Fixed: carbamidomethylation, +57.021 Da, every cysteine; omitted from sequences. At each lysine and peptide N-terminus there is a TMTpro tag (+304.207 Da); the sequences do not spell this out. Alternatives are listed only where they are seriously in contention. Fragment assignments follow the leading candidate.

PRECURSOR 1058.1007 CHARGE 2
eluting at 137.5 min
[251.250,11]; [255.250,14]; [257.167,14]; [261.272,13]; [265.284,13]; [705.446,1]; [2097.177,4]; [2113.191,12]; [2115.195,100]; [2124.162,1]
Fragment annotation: 705.446 is b4 | 2115.195 is precursor
What it could be: {"ISSLLEEQFQQGK": "about even"}

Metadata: Source species: Cricetulus griseus. The sample: run type: fraction series; strain: CHO-K1 GS; material: cells; extract: tryptic peptides, high pH reversed-phase fraction; fraction: fraction 3. Protein cleavage by trypsin. Instrument: timsTOF Pro.